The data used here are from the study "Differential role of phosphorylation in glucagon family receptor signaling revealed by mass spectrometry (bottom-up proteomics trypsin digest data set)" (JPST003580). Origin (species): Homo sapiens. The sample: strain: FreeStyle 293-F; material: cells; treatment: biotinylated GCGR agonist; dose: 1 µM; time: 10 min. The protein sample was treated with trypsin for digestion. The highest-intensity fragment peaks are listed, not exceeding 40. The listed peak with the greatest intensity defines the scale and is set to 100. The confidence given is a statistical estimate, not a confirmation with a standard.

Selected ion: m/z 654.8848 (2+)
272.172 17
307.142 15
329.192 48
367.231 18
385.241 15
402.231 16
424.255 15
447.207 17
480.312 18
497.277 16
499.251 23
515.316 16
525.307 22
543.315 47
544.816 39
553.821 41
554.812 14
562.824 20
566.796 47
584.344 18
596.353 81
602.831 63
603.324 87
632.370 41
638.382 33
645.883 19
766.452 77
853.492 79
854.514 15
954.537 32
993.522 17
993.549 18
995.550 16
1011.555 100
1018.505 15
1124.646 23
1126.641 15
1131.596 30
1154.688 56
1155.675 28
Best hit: ALLGTSLGPGLGPR 99%
Modified residues: none | Elemental formula: C58H101N17O17 | Monoisotopic mass: 1307.7561 Da | Mass error: -0.8 ppm | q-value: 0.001 | Specificity: one end was not made by the enzyme
Annotated peaks:
m/z 272.172: y(2)
m/z 329.192: y(3)
m/z 497.277: y(11)-H2O 2+
m/z 515.316: a(6)
m/z 525.307: b(6)-H2O
m/z 543.315: b(6)
m/z 553.821: y(12)-H2O 2+
m/z 562.824: y(12) 2+
m/z 596.353: y(6)
m/z 638.382: b(7)-H2O
m/z 645.883: parent-H2O 2+
m/z 766.452: y(8)
m/z 853.492: y(9)
m/z 954.537: y(10)
m/z 993.549: y(11)-H2O
m/z 1011.555: y(11)
m/z 1124.646: y(12)